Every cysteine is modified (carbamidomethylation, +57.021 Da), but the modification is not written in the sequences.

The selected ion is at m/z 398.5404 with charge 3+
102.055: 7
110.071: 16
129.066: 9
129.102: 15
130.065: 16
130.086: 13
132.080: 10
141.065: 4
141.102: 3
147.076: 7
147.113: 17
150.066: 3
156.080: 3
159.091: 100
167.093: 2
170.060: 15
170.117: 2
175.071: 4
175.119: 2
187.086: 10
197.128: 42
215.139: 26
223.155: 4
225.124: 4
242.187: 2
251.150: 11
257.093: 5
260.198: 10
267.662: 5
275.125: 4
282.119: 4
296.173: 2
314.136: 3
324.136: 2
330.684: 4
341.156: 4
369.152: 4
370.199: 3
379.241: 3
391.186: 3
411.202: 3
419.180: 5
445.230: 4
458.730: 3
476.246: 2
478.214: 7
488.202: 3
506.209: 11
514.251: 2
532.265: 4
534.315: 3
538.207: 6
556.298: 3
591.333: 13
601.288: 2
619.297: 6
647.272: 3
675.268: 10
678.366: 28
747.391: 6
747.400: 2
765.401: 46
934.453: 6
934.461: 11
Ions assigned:
102.055	a1
110.071	imm H
129.102	y1-H2O
130.086	y1-NH3
147.076	internal SS-CO
147.113	y1
159.091	imm W
175.071	internal SS
215.139	a2
223.155	internal HL-CO
225.124	b2-H2O
242.187	y2-H2O
251.150	internal HL
260.198	y2
267.662	y4^2
275.125	internal HH
282.119	internal SGH
296.173	y5^2
330.684	y6-H2O^2
369.152	internal SSGH
411.202	b3-H2O
419.180	internal SGHH
445.230	internal GHHL
476.246	y8^2
534.315	y4
591.333	y5
678.366	y6
747.391	y7-H2O
765.401	y7
934.453	y8-NH3
Best hit: ELWSSGHHLK (firm)
Modifications: none | Elemental formula: C54H80N16O15 | Precursor mass error: +0.4 ppm | Matched intensity: 63% | Backbone bonds with an ion: 7 of 9 | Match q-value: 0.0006 | Measured neutral mass: 1192.599 Da | Stretches of unproven order: E1-L2

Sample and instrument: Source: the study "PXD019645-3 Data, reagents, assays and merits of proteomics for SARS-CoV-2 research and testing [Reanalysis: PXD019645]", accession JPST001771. The study provides deep proteomes of cell line models used in SARS-CoV-2 research (Calu-3, Caco-2, ACE2-transfected A549, Vero E6) and follows proteome changes upon SARS-CoV-2 infection of Vero E6 cells. It also builds spectral libraries for DIA and PRM assays of viral proteins. Conditions of this sample: material: cells. Peptides were generated by digestion with trypsin. The experiment used Orbitrap Fusion Lumos as its mass spectrometer.